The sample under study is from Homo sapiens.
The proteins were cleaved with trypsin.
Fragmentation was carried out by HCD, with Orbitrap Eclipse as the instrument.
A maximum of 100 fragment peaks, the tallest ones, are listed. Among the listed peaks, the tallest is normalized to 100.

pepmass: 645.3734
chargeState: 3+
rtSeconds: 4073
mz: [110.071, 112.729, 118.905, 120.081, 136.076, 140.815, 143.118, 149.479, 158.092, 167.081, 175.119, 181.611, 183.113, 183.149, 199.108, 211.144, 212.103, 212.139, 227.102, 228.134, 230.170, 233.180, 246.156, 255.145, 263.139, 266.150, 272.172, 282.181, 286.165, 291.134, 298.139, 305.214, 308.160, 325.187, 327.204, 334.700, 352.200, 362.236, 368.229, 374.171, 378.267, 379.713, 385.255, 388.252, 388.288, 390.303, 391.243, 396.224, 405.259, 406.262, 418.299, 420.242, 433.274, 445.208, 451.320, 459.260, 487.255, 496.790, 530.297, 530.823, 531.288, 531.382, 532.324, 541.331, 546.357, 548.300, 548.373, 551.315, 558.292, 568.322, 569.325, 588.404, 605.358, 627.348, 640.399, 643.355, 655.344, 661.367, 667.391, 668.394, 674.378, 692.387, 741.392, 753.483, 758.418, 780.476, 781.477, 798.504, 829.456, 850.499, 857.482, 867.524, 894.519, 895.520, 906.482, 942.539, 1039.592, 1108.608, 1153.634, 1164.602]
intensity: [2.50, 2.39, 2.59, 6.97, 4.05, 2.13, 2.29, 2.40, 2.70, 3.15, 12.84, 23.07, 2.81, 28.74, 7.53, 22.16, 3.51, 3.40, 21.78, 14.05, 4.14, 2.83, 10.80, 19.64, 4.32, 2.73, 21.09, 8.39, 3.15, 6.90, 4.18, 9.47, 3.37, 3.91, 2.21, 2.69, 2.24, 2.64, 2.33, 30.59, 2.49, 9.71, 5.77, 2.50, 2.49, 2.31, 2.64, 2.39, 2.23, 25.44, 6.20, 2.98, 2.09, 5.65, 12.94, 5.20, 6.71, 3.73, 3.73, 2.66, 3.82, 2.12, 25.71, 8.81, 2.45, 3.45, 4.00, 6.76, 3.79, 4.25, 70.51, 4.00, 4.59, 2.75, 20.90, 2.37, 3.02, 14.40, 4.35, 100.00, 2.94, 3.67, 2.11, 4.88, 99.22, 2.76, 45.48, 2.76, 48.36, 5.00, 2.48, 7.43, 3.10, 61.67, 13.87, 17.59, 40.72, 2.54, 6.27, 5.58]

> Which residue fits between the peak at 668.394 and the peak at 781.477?
The match is leucine or isoleucine (L/I): gap 113.083, residue mass 113.084.

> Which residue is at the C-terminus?
That is arginine (R).

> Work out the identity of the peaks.
- 120.081: imm F
- 136.076: imm Y
- 158.092: y1-NH3+
- 175.119: y1+
- 183.149: int. PL-CO
- 199.108: int. PE-CO
- 211.144: int. PL
- 212.103: int. NP
- 227.102: int. PE
- 228.134: int. LN
- 255.145: y2-NH3+
- 263.139: int. YV
- 272.172: y2+
- 282.181: int. PLA
- 298.139: int. APE
- 305.214: cleaved tag
- 325.187: int. LNP
- 327.204: int. VLN
- 368.229: y3-NH3+
- 374.171: int. PEF
- 378.267: a1+
- 379.713: y6++
- 385.255: y3+
- 396.224: int. NPLA
- 406.262: b1+
- 445.208: int. APEF
- 487.255: int. PEFI
- 532.324: y4+
- 541.331: a2+
- 551.315: b2-H2O+
- 568.322: y10-H2O++
- 569.325: b2+
- 640.399: a3+
- 643.355: y5-H2O+
- 655.344: int. PLAPEF
- 661.367: y5+
- 668.394: b3+
- 741.392: y6-NH3+
- 753.483: a4+
- 758.418: y6+
- 781.477: b4+
- 829.456: y7+
- 867.524: a5+
- 895.520: b5+
- 942.539: y8+
- 1039.592: y9+
- 1153.634: y10+

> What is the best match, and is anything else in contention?
[TMTpro]-TYVLNPLAPEFIPR
Confidence in the match: high, 99%